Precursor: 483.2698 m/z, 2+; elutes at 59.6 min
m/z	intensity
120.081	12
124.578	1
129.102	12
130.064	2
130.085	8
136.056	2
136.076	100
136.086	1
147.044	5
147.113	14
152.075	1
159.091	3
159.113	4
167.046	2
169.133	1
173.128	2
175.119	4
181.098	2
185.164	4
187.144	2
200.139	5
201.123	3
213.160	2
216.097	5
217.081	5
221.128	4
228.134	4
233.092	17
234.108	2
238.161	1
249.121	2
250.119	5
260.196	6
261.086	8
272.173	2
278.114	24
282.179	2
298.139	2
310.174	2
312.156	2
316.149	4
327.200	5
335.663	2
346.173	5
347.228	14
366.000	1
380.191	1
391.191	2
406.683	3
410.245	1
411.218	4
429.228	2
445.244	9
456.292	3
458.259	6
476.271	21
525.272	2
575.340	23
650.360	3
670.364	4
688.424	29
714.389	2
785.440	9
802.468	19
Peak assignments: y1 = 147.113 | y2 = 260.196 | y3 = 347.228 | y4 = 476.271 | y5 = 575.340 | y6 = 688.424 | y7 = 802.468 | b2 = 278.114 | y1-H2O = 129.102 | y1-NH3 = 130.085 | y4-H2O = 458.259 | y7-NH3 = 785.440 | b2-NH3 = 261.086 | a2 = 250.119 | SL-CO internal = 173.128 | LV-CO internal = 185.164 | NL-CO internal = 200.139 | SL internal = 201.123 | LV internal = 213.160 | ES internal = 217.081 | NL internal = 228.134 | VES-H2O internal = 298.139 | VES internal = 316.149 | NLV internal = 327.200 | imm Y = 136.076
Candidate sequences:
  YNLVESLK [99%]
Theoretical neutral mass: 964.5229 Da; Matched intensity: 73%; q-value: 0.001; Measured neutral mass: 964.525 Da; Cleavage: one end was not made by the enzyme

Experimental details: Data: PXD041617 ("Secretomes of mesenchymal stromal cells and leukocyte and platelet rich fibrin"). Sample organism: Homo sapiens. Conditions of this sample: material: L-PRF conditioned medium; extract: conditioned medium, 3 kDa ultrafiltration. Peptides were produced with trypsin as the protease. MS2 spectra: HCD, acquired on LTQ Orbitrap Elite.